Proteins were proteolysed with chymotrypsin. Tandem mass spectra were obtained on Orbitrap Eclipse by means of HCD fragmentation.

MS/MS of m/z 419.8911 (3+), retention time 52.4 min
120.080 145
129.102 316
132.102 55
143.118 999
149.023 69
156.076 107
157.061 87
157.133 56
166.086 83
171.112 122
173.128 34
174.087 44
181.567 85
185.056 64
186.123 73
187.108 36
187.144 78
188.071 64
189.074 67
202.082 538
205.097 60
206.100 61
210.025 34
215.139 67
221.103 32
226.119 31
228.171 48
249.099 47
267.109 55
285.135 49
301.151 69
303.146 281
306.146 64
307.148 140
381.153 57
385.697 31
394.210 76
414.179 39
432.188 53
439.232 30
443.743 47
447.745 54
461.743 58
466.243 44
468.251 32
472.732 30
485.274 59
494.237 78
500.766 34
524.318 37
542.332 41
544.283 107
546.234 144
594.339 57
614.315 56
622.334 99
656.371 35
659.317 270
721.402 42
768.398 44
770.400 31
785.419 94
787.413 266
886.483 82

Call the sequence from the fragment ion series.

The precursor ion at m/z 419.8911 carries charge 3+, so its neutral mass is 1256.651 Da.

y ladder, starting at 19.018 for water plus a proton, read from the C-terminus:
y1 166.086: +147.068 = F
y2 303.146: +137.060 = H
y3 432.188: +129.042 = E
y4 546.234: +114.046 = N
y5 659.317: +113.083 = L/I
y6 787.413: +128.096 = K
y7 886.483: +99.070 = V
From the last y ion up to MH+: 371.18 = residues left unassigned

Sequence with mass gaps: (371.18 Da)VKLNEHF. Each L may be isoleucine.

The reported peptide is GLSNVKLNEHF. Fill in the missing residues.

371.18: GLSN, 371.180 by calculation
Peptide mass: 1256.651 Da (calculated).

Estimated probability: 99%
Assigned peaks: 143.118: a2 | 202.082: internal SN | 303.146: y2 | 659.317: y5 | 787.413: y6 | 120.080: F immonium | 546.234: y4 | 171.112: b2 | 544.283: y9++ | 166.086: y1 | 886.483: y7 | 494.237: internal LNEH | 394.210: y6++ | 301.151: internal SNV | 485.274: internal KLNE | 381.153: internal NEH | 267.109: internal EH | 432.188: y3 | 285.135: y2-H2O | 228.171: internal VK | 249.099: internal EH-H2O | 443.743: y7++ | 174.087: internal SN-CO | 414.179: y3-H2O | 500.766: y8++ | 385.697: y6-NH3++